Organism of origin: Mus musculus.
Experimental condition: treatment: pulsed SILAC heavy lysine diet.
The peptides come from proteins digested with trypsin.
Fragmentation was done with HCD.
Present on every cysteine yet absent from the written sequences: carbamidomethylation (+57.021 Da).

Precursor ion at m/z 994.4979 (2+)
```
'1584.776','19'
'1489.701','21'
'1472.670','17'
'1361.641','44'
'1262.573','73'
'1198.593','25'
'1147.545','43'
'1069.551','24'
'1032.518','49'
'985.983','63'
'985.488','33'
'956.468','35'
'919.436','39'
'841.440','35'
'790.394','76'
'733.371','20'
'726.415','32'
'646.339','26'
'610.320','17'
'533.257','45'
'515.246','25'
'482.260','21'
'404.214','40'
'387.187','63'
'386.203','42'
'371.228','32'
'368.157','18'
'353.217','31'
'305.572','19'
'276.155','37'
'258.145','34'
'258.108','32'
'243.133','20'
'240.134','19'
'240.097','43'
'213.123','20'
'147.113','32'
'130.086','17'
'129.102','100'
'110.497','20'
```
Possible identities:
* KLEQQVDDLEGSLEQEK (0.99)
Chemical formula: C83H138N22O34
Monoisotopic mass: 1986.9746 Da
Share of listed intensity explained: 93%
Bond coverage: 14 of 16
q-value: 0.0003
Measured neutral mass: 1986.981 Da
Peptide ends: one end was not made by the enzyme
Residues the ladder does not order: K1-E3
What each peak is: 129.102 = y1-H2O | 130.086 = y1-NH3 | 147.113 = y1 | 240.097 = int EQ-H2O | 243.133 = int LE | 258.108 = int EQ | 258.145 = y2-H2O | 276.155 = y2 | 353.217 = b3-H2O | 371.228 = b3 | 386.203 = y3-H2O | 387.187 = y3-NH3 | 404.214 = y3 | 482.260 = b4-NH3 | 515.246 = y4-H2O | 533.257 = y4 | 610.320 = b5-NH3 | 646.339 = y5 | 726.415 = b6 | 733.371 = y6 | 790.394 = y7 | 841.440 = b7 | 919.436 = y8 | 956.468 = b8 | 985.488 = precursor-H2O++ | 985.983 = precursor-NH3++ | 1032.518 = y9 | 1069.551 = b9 | 1147.545 = y10 | 1198.593 = b10 | 1262.573 = y11 | 1361.641 = y12 | 1472.670 = y13-NH3 | 1489.701 = y13 | 1584.776 = b14